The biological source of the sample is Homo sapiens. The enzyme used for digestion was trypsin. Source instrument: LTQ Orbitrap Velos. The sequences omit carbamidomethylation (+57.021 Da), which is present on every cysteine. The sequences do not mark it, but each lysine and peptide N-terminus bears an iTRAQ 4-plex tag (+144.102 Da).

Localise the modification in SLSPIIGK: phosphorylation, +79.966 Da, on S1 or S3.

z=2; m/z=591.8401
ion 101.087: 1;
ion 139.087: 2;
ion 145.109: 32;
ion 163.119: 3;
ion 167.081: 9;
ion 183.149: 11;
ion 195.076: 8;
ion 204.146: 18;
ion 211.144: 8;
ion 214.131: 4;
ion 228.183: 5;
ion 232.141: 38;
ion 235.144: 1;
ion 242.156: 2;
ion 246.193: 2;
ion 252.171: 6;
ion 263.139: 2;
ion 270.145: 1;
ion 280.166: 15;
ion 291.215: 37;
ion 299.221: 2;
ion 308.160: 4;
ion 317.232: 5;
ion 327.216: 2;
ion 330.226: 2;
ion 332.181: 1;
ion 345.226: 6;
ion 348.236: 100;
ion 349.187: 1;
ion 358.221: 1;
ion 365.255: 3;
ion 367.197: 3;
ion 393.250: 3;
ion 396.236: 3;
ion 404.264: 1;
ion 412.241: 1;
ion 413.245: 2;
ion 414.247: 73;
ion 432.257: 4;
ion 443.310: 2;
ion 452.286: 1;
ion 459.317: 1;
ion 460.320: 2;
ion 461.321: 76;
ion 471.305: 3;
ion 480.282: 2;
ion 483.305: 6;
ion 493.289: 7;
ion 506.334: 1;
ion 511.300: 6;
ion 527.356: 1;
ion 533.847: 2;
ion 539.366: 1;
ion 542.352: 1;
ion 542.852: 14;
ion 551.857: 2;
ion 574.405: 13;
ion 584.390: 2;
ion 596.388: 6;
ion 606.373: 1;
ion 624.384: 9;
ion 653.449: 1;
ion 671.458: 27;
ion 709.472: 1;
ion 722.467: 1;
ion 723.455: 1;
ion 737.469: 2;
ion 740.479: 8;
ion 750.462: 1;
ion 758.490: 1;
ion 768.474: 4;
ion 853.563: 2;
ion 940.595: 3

Looking at b1 at 232.141 and b2 at 345.226, the match is with S3, not with S1. SLS[Phospho]PIIGK, modified at S3.

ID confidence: very strong
Fragment ions: 145.109 intact tag; 183.149 internal-PI-CO; 204.146 a1; 211.144 internal-PI; 232.141 b1; 291.215 y1; 317.232 a2; 327.216 b2-H2O; 330.226 y2-H2O; 345.226 b2; 348.236 y2; 414.247 b3-H3PO4; 443.310 y3-H2O; 461.321 y3; 511.300 b4-H3PO4; 542.852 precursor-H3PO4++; 574.405 y4; 624.384 b5-H3PO4; 671.458 y5; 737.469 b6-H3PO4; 740.479 y6-H3PO4; 853.563 y7-H3PO4